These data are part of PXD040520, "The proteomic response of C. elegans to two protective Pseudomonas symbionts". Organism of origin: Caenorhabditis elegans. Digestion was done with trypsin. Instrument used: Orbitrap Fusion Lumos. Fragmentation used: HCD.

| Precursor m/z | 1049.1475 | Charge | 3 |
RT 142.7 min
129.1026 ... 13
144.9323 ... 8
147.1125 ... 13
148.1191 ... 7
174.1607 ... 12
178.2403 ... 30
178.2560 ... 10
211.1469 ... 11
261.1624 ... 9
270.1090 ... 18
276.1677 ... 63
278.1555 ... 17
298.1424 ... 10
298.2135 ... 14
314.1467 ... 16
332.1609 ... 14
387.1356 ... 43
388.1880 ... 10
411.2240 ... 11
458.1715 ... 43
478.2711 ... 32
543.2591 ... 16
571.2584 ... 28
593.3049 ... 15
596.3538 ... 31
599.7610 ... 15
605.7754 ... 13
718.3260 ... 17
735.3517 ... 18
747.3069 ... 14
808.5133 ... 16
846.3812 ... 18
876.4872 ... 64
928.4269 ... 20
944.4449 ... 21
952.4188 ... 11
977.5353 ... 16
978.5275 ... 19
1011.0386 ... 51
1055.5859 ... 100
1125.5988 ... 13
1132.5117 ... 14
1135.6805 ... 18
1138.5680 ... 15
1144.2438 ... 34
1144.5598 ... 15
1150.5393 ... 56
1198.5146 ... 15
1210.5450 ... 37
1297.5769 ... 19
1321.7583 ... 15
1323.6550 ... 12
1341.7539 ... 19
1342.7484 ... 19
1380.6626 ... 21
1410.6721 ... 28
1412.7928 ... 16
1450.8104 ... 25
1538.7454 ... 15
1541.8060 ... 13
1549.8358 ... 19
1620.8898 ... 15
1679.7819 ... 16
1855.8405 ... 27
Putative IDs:
1. C(+57.02)PEALFQPSFLGMESAGIHETSYN(+0.98)SIMK | 98%
Elemental formula: C138H209N33O45S3; Calculated mass: 3144.4242 Da; Backbone bonds with an ion: 15 of 27; Observed mass: 3144.421 Da
Interpreted peaks: 129.1026: y_1-H2O, 147.1125: y_1, 278.1555: y_2, 298.1424: int(PEA), 332.1609: int(PSF), 387.1356: b_3, 411.2240: int(PEAL), 458.1715: b_4, 478.2711: y_4, 543.2591: a_5, 571.2584: b_5, 593.3049: y_5, 605.7754: y_10^2, 718.3260: b_6, 846.3812: b_7, 928.4269: y_17^2, 944.4449: y_8, 1150.5393: y_21^2, 1210.5450: y_10, 1323.6550: y_11, 1380.6626: y_12, 1538.7454: y_14, 1855.8405: y_17